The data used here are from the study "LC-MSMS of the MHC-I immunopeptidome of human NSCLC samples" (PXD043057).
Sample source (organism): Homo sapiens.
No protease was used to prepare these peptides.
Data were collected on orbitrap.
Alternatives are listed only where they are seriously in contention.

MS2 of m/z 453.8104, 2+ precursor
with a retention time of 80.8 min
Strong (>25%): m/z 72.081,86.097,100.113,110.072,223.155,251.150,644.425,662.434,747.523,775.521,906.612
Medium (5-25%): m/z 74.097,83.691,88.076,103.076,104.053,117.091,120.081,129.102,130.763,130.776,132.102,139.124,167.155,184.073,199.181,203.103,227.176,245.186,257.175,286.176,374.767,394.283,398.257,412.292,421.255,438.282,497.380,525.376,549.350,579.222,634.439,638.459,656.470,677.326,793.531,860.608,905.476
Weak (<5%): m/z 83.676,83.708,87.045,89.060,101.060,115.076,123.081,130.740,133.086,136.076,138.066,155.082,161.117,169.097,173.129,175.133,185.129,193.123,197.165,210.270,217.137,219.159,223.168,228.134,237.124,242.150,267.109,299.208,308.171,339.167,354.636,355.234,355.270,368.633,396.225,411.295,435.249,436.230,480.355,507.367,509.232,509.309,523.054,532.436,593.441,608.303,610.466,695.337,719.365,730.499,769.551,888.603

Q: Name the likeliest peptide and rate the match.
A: HLGLKLLL 98%

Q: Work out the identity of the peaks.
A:
86.097	imm L/I
110.072	imm H
132.102	y1
223.155	a2
227.176	y2-H2O
245.186	y2
251.150	b2
299.208	int GLK
308.171	b3
355.270	int LKL
412.292	int LGLK
421.255	b4
549.350	b5
634.439	a6
644.425	b6-H2O
656.470	y6
662.434	b6
747.523	a7
769.551	y7
775.521	b7
906.612	precursor